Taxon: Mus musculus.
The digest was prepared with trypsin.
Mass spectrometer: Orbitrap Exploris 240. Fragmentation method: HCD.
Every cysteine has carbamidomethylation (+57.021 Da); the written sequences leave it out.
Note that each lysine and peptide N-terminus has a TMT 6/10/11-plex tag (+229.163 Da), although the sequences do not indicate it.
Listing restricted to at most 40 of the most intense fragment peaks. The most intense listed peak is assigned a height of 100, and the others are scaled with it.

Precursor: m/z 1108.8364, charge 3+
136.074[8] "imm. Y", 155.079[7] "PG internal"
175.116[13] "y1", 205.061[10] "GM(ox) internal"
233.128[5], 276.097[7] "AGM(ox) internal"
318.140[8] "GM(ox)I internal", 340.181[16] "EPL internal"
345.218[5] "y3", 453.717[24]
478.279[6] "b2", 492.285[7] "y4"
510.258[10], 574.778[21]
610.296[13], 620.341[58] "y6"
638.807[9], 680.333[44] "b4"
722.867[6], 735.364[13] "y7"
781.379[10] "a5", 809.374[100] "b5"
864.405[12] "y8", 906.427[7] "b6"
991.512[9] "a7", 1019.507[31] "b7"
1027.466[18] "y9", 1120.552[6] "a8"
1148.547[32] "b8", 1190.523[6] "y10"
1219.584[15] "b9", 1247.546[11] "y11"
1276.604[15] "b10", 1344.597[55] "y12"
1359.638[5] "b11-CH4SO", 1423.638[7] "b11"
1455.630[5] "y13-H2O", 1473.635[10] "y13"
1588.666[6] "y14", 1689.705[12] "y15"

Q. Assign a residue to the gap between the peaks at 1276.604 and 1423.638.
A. Observed 147.034, residue mass 147.035, matched to methionine (M) with oxidation.

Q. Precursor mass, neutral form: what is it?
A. Computed: 3323.487 Da. Method: (m/z − 1.00728) × 3.

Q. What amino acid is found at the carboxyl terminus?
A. R, arginine.

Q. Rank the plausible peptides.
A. {"TFSDEPLEAGM(ox)IVTDEPGYYEDGAFGIR": 0.99}

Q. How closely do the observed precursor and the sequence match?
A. The deviation from the calculated m/z of 1108.8534 is -15.3 ppm.

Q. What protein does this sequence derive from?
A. Xaa-Pro aminopeptidase 1 (Xpnpep1, Q6P1B1), residues 508 to 535.

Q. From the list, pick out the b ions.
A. b2, b4, b5, b6, b7, b8, b9, b10 and b11.

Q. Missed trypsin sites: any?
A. None were missed.